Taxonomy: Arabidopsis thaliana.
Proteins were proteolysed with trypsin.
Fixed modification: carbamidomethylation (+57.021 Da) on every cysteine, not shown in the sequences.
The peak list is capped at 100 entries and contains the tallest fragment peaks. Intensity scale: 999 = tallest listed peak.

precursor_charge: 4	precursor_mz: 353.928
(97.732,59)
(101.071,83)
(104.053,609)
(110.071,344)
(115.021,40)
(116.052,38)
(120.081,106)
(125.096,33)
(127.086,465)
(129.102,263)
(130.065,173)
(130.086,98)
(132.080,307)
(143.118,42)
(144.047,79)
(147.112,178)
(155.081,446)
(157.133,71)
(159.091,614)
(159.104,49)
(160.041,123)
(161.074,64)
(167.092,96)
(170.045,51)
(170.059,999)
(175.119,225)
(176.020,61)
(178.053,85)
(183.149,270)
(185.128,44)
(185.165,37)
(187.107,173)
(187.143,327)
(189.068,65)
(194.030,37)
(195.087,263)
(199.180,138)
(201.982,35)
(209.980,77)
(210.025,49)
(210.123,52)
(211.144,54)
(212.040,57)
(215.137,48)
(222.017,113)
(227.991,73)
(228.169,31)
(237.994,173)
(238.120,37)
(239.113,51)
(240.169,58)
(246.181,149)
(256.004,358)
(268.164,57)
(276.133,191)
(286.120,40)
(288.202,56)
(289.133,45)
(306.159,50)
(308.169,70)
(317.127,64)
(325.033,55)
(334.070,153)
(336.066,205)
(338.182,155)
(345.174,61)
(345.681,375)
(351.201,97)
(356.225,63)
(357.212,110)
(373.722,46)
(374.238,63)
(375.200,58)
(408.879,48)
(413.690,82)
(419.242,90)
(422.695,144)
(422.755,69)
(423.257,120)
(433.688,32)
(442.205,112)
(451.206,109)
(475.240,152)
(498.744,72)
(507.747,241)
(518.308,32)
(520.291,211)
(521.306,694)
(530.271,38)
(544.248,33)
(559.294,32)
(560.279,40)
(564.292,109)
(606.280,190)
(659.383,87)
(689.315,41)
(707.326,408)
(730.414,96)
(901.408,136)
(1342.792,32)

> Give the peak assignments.
y1 +R at 175.12; y2 +Y at 338.18; y3 +H at 475.24; y3²⁺ at 238.12; y4 +M at 606.28; y5 +T at 707.33; y6²⁺ +H at 422.70; y7 +G at 901.41; y7²⁺ at 451.21; y8²⁺ +L at 507.75; y9²⁺ +I at 564.29; y10³⁺ +P at 408.88; b2 +MG at 189.07; b3 +P at 286.12; y5-H2O at 689.32; y6-H2O²⁺ at 413.69; y7-H2O²⁺ at 442.21; y8-H2O²⁺ at 498.74; a2 at 161.07; int. GPI at 268.16; int. LGH at 308.17; int. PILGH at 518.31; M immonium at 104.05; H immonium at 110.07

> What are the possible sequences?
1) MGPILGHTMHYR [0.99]

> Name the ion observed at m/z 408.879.
At m/z 408.879 the ion is y10³⁺, which denotes the last 10 residues (PILGHTMHYR), charge 3+.

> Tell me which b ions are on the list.
b2 and b3.

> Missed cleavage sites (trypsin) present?
Missed sites: 0.

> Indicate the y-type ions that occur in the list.
y1, y2, y3, y4, y5, y6, y7, y8, y9 and y10.